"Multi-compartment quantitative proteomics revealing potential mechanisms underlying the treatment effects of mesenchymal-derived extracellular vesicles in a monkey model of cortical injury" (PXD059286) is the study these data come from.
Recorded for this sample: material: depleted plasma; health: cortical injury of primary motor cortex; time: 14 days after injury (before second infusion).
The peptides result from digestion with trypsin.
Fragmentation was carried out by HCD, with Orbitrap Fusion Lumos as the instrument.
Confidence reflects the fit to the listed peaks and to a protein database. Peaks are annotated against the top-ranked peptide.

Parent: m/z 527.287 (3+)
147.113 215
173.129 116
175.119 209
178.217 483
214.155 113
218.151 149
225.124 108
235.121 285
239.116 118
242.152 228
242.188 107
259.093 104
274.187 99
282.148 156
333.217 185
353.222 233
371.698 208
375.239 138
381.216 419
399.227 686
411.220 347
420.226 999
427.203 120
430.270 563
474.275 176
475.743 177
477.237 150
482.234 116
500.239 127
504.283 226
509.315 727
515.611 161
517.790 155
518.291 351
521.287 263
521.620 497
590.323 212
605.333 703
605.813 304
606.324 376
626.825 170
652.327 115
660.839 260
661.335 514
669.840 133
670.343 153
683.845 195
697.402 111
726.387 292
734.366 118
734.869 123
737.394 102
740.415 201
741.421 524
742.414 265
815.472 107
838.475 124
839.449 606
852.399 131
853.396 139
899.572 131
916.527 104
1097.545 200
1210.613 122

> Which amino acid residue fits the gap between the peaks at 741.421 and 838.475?
The residue matching the gap of 97.054 is proline (P), residue mass 97.053.

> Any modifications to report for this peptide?
None.

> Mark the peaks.
175.119 -> y1, 214.155 -> internal LQ-CO, 235.121 -> internal PH, 239.116 -> internal HT, 242.152 -> internal LQ, 242.188 -> b2, 259.093 -> internal EE, 274.187 -> y2, 353.222 -> b3-NH3, 371.698 -> y6++, 375.239 -> y3, 411.220 -> b7-NH3++, 420.226 -> y7++, 475.743 -> y8-H2O++, 500.239 -> internal QLEE, 504.283 -> y4, 521.287 -> precursor-H2O+++, 521.620 -> precursor-NH3+++, 605.333 -> y5, 605.813 -> y10++, 660.839 -> y11-H2O++, 661.335 -> y11-NH3++, 669.840 -> y11++, 670.343 -> y11++ 13C, 726.387 -> y12++, 741.421 -> b6, 838.475 -> b7, 839.449 -> y7, 1097.545 -> y9, 1210.613 -> y10

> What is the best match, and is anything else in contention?
1) KLQLEEPHTETVR (confident)

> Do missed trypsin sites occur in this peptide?
The peptide has 1, after K1.

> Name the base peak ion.
m/z 420.226 = y7++; the last 7 residues (PHTETVR), charge 2+.